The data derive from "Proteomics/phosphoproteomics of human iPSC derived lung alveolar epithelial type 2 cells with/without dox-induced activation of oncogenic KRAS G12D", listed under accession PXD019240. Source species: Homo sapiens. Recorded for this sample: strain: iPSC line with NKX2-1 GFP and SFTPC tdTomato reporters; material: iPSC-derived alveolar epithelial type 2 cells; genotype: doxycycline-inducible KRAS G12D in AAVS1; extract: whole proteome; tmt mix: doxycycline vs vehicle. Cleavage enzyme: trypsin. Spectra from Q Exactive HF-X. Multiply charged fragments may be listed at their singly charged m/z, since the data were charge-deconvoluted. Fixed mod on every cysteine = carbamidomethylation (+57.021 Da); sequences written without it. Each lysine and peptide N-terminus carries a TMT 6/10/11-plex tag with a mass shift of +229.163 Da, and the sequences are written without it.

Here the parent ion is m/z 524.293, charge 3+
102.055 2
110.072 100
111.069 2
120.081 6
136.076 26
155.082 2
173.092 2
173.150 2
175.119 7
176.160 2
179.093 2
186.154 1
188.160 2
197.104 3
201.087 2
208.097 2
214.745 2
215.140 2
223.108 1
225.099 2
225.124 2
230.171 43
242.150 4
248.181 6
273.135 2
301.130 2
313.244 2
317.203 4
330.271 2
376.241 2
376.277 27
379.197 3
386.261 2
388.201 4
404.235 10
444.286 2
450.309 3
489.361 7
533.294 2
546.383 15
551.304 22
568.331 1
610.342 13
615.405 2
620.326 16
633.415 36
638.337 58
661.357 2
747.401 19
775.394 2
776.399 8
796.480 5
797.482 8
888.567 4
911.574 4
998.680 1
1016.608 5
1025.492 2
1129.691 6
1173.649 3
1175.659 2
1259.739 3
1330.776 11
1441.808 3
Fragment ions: 110.072 = imm H; 120.081 = imm F; 136.076 = imm Y; 197.104 = int(SH-CO); 225.099 = int(SH); 230.171 = cleaved tag; 273.135 = int(HY-CO); 301.130 = int(HY); 317.203 = b1; 376.241 = a2; 376.277 = y1; 379.197 = b5-H2O++; 388.201 = b5++; 404.235 = b2; 489.361 = y2; 533.294 = b3-H2O; 546.383 = y3; 551.304 = b3; 610.342 = a4; 615.405 = y4-H2O; 620.326 = b4-H2O; 633.415 = y4; 638.337 = b4; 747.401 = a5; 775.394 = b5; 796.480 = y5; 1025.492 = b7
Candidates: {"SSFSHYSGLK": "very high"}
Chemical formula: C66[13C]8H113N15[15N]2O20; Explained intensity: 78%; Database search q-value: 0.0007; Source protein: SERPINE1 mRNA-binding protein 1 (SERBP1, Q8NC51); Protein positions: 202-211; Precursor neutral mass: 1569.857 Da